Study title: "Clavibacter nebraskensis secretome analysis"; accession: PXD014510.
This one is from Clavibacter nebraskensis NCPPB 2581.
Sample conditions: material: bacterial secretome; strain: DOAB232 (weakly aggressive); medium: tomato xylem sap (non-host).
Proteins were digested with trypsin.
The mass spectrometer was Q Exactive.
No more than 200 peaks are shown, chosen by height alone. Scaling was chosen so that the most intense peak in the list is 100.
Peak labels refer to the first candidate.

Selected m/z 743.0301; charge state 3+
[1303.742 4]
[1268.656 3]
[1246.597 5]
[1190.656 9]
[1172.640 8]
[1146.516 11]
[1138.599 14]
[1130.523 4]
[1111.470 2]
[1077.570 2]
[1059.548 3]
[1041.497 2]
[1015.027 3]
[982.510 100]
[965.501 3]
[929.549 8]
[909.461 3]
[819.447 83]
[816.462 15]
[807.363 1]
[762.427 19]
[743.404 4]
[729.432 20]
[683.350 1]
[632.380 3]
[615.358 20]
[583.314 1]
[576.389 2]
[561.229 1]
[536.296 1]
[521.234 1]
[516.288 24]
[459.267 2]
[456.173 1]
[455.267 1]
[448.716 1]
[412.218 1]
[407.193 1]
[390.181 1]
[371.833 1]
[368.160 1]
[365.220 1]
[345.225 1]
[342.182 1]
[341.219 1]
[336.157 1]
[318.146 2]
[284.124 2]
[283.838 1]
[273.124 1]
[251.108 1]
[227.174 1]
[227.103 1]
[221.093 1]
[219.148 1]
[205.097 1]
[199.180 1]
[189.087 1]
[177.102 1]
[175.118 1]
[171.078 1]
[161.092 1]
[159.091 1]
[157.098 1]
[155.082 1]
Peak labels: {"175.118": "y1 +R", "345.225": "y3 +GL", "459.267": "y4 +N", "516.288": "y5 +G", "615.358": "y6 +V", "762.427": "y7 +F", "819.447": "y8 +G", "982.510": "y9 +Y", "1138.599": "y11 +GV", "189.087": "b2 +ST", "336.157": "b3 +F", "407.193": "b4 +A", "521.234": "b5 +N", "1146.516": "b12", "171.078": "b2-H2O", "318.146": "b3-H2O", "561.229": "b6-NH3", "161.092": "a2", "155.082": "int GP", "157.098": "int GV", "177.102": "int GF-CO", "205.097": "int GF", "221.093": "int YG", "227.103": "int PE", "284.124": "int GPE", "368.160": "int YGF"}
Best candidate: STFANGIDGPEGVYGFVGNGLR 90%
Error: -0.9 ppm
Bond coverage: 14 of 21
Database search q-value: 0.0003
Species: Clavibacter nebraskensis
Residues whose order the peaks leave open: S1-T2, G6-E11, G20-L21